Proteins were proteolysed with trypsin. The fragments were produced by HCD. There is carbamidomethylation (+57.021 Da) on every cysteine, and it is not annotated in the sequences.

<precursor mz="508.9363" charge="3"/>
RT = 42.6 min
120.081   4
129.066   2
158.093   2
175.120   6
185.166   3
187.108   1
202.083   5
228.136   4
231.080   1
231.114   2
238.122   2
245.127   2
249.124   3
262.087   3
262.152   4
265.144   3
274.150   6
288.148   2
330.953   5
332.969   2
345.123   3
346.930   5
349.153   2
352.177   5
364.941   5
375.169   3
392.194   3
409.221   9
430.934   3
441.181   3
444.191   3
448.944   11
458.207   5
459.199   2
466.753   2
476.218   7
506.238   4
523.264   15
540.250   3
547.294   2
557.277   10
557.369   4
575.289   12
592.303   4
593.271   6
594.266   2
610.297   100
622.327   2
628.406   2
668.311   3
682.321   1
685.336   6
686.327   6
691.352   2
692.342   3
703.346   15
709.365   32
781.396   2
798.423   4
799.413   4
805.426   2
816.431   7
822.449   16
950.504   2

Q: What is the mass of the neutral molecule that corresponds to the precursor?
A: The expression (m/z − 1.00728) × 3 evaluates to 1523.787 Da.

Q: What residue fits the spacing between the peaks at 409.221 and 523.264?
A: A difference of 114.043 is observed; it matches asparagine (N), residue mass 114.043.

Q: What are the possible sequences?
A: LNM[Oxidation]TVQLVSNFSR (high)

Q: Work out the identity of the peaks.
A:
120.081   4 [immonium F]
129.066   2 [?]
158.093   2 [y1-NH3]
175.120   6 [y1]
185.166   3 [?]
187.108   1 [internal-VS]
202.083   5 [internal-SN]
228.136   4 [b2]
231.080   1 [?]
231.114   2 [?]
238.122   2 [?]
245.127   2 [y2-NH3]
249.124   3 [?]
262.087   3 [internal-NM[Oxidation]]
262.152   4 [y2]
265.144   3 [?]
274.150   6 [?]
288.148   2 [?]
330.953   5 [?]
332.969   2 [?]
345.123   3 [?]
346.930   5 [?]
349.153   2 [internal-SNF]
352.177   5 [?]
364.941   5 [?]
375.169   3 [b3]
392.194   3 [y3-NH3]
409.221   9 [y3]
430.934   3 [?]
441.181   3 [?]
444.191   3 [?]
448.944   11 [?]
458.207   5 [b4-H2O]
459.199   2 [?]
466.753   2 [y8-H2O++]
476.218   7 [b4]
506.238   4 [y4-NH3]
523.264   15 [y4]
540.250   3 [?]
547.294   2 [a5]
557.277   10 [b5-H2O]
557.369   4 [?]
575.289   12 [b5]
592.303   4 [?]
593.271   6 [y5-NH3]
594.266   2 [?]
610.297   100 [y5]
622.327   2 [?]
628.406   2 [?]
668.311   3 [?]
682.321   1 [?]
685.336   6 [b6-H2O]
686.327   6 [b6-NH3]
691.352   2 [y6-H2O]
692.342   3 [y6-NH3]
703.346   15 [b6]
709.365   32 [y6]
781.396   2 [?]
798.423   4 [b7-H2O]
799.413   4 [?]
805.426   2 [y7-NH3]
816.431   7 [b7]
822.449   16 [y7]
950.504   2 [y8]

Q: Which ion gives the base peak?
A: For m/z 610.297, the assignment is y5: the last 5 residues (SNFSR), charge 1+.